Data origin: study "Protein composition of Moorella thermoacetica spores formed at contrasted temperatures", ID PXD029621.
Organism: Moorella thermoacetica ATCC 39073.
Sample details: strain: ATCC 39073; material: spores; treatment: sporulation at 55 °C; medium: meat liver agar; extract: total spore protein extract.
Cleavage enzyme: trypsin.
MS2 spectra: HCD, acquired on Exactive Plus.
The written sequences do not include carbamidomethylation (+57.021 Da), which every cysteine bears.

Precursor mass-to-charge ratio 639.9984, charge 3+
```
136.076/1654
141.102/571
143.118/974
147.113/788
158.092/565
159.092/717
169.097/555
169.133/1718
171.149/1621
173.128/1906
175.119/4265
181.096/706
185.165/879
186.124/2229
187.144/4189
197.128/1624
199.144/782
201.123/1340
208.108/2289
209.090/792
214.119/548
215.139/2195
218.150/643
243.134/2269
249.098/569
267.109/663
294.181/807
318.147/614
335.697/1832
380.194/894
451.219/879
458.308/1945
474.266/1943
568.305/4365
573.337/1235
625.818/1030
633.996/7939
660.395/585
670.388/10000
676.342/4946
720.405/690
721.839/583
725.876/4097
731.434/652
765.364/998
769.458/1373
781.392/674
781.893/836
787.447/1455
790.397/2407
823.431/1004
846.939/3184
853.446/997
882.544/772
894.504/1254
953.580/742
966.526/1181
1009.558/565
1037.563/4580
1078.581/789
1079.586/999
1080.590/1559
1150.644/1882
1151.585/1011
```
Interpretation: QPLEVTDMAGRFDVLAR
Chance of being right: 99%
Next best: none close
Calculated monoisotopic mass: 1916.9778 Da
Matched intensity: 39%
Cleavages seen: 10 of 16
Observed mass: 1916.973 Da
Peak annotations: 158.092 [y1-NH3] | 175.119 [y1] | 208.108 [b2-H2O] | 209.090 [b2-NH3] | 451.219 [b4-NH3] | 458.308 [y4] | 568.305 [y10^2] | 573.337 [y5] | 625.818 [y11^2] | 633.996 [precursor-H2O^3] | 676.342 [y12^2] | 720.405 [y6] | 721.839 [b13-H2O^2] | 725.876 [y13^2] | 781.392 [y14-H2O^2] | 781.893 [y14-H2O^2 iso1] | 790.397 [y14^2] | 846.939 [y15^2]
Probably co-isolated: TIITATHDLAIVPVIADR (3+), giving 215.139 [b2] | 474.266 [y4] | 670.388 [y6] | 769.458 [y7] | 853.446 [b8] | 882.544 [y8] | 953.580 [y9] | 966.526 [b9] | 1037.563 [b10] | 1150.644 [b11]